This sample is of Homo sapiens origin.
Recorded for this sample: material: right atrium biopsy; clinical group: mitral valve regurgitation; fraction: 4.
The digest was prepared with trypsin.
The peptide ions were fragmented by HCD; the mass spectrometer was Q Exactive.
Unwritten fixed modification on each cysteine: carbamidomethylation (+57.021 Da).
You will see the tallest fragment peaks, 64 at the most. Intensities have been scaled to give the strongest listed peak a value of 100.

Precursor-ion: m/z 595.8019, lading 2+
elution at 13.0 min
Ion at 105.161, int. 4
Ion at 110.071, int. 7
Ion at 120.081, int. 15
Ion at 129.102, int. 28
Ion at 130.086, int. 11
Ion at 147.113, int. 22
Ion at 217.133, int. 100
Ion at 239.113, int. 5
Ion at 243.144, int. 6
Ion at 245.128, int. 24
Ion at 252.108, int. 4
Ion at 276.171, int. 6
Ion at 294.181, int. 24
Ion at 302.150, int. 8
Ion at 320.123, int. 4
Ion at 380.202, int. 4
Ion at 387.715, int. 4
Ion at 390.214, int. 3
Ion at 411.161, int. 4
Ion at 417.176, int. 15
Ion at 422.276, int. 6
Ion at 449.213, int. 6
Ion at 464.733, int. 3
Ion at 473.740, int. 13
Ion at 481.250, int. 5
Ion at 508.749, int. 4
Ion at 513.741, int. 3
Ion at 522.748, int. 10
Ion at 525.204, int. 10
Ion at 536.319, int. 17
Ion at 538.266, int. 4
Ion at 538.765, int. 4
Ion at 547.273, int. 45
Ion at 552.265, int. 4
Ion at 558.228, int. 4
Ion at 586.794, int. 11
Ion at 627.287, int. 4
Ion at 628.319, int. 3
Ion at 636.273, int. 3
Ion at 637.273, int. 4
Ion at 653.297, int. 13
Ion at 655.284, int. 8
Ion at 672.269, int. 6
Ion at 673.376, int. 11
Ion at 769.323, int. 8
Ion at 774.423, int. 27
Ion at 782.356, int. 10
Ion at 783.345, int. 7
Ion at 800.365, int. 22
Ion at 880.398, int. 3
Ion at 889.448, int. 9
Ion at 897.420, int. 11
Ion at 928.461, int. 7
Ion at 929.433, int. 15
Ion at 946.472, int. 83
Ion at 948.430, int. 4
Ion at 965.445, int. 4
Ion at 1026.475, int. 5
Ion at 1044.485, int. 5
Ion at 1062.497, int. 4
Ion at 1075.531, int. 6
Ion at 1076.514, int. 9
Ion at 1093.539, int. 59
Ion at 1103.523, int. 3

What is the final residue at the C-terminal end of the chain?
Lysine (K).

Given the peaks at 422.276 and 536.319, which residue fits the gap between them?
Gap 114.043: asparagine (N), residue mass 114.043.

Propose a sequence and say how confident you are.
PFGN[+0.9840]THNKFK
Estimated confidence: near certain
Other candidates: none found

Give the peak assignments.
110.071	immonium H
120.081	immonium F
129.102	y1-H2O+
130.086	y1-NH3+
147.113	y1+
217.133	a2+
239.113	int. TH
243.144	int. NK
245.128	b2+
252.108	int. HN
276.171	y2-H2O+
294.181	y2+
302.150	b3+
320.123	int. FGN[+0.9840]
380.202	int. HNK
387.715	y6++
390.214	int. NKF
411.161	int. GN[+0.9840]TH
417.176	b4+
422.276	y3+
449.213	b8++
464.733	y8-H2O++
473.740	y8++
481.250	int. THNK
513.741	b9-H2O++
522.748	b9++
536.319	y4+
538.266	y9-H2O++
538.765	y9-NH3++
547.273	y9++
586.794	parent-H2O++
627.287	a6+
637.273	b6-H2O+
655.284	b6+
673.376	y5+
769.323	b7+
774.423	y6+
880.398	b8-NH3+
889.448	y7+
897.420	b8+
928.461	y8-H2O+
946.472	y8+
1026.475	b9-H2O+
1044.485	b9+
1075.531	y9-H2O+
1076.514	y9-NH3+
1093.539	y9+

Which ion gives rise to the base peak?
Ion: a2+. m/z: 217.133. Corresponds to the first 2 residues (PF), charge 1+, minus CO.

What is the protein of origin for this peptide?
Creatine kinase M-type (CKM, P06732), residues 2 to 11.

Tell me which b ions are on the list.
b2, b3, b4, b6, b7, b8 and b9.